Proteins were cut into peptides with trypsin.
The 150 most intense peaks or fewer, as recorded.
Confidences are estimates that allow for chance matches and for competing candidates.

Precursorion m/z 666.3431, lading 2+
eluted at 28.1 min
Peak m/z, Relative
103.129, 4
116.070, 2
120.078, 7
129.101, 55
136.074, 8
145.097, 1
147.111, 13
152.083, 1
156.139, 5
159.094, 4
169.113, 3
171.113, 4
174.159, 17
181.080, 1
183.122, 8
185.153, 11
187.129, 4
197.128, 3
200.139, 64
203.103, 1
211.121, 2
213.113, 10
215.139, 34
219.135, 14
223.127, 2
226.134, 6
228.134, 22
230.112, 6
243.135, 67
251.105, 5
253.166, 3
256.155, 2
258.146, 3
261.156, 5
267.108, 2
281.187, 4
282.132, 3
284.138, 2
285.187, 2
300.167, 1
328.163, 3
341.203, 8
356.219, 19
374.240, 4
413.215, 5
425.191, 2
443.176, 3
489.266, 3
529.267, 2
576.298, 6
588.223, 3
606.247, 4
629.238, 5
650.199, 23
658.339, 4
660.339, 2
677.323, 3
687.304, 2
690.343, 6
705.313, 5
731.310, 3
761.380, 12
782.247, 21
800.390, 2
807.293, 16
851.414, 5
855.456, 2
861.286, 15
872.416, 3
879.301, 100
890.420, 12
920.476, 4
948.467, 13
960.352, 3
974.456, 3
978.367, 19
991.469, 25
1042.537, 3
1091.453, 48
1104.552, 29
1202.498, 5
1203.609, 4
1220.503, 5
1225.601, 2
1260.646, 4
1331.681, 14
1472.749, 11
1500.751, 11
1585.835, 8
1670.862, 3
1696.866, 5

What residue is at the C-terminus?
Lysine, symbol K.

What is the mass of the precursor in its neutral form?
First m/z − 1.00728, then × 2: 1330.672 Da.

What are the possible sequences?
NILTEANSDLNK 0.99

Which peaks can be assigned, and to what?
{"200.139": "a2+", "129.101": "y1-H2O+", "1104.552": "y10+", "991.469": "y9+", "228.134": "b2+", "1331.681": "precursor+", "147.111": "y1+", "890.420": "y8+", "761.380": "y7+", "690.343": "y6+", "576.298": "y5+", "261.156": "y2+", "374.240": "y3+", "872.416": "y8-H2O+", "489.266": "y4+"}

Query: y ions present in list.
y1, y2, y3, y4, y5, y6, y7, y8, y9 and y10.

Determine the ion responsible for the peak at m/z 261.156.
At m/z 261.156 the ion is y2+, which denotes the last 2 residues (NK), charge 1+.

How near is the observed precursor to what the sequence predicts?
Computed m/z 666.3437, giving -0.9 ppm error.

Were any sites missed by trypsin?
Count: 0.